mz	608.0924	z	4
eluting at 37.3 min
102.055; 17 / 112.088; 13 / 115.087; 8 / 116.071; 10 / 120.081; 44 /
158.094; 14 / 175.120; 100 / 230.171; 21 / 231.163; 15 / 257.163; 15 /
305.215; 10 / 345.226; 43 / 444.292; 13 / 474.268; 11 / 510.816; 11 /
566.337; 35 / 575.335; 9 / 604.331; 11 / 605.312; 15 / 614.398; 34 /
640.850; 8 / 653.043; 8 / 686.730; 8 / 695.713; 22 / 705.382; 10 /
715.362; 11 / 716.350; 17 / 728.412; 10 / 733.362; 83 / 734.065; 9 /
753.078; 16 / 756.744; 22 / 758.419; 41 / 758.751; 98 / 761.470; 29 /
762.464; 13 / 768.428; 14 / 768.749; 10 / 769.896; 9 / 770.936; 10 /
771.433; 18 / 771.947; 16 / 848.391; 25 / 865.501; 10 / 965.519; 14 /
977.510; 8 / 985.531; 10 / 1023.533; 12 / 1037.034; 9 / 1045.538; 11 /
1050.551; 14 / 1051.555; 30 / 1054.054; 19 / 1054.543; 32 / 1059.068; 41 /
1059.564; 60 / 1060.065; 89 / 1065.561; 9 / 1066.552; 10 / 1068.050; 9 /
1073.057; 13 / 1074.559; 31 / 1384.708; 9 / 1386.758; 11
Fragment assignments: 175.120 [y1], 345.226 [y3], 474.268 [y4], 605.312 [y5], 733.362 [y6], 848.391 [y7], 640.850 [y8^2], 705.382 [y9^2], 769.896 [y10^2], 231.163 [b1^2], 510.816 [b6^2], 575.335 [b7^2], 566.337 [b9^3], 695.713 [b12^3], 158.094 [y1-NH3], 257.163 [y2-NH3], 715.362 [y6-H2O], 716.350 [y6-NH3], 614.398 [b3-NH3], 761.470 [b4-NH3], 102.055 [immonium E], 112.088 [immonium R-NH3], 120.081 [immonium F], 305.215 [intact tag]
Peptide call: (tmtpro)-RLGFLEEK(tmtpro)DQMEAVR, 99%
Modified residues: a TMTpro tag on the N-terminus and a TMTpro tag on K8
Molecular formula: C94[13C]14H179N25[15N]4O31S
Precursor mass error: +0.5 ppm
Bond coverage: 10 of 14
Observed mass: 2428.340 Da
Order taken from the database: L2-L5, A13-V14

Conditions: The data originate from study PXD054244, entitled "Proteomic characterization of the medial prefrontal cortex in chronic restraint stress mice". The specimen is from Mus musculus. Proteins were cut into peptides with trypsin. Acquired on Orbitrap Fusion Lumos.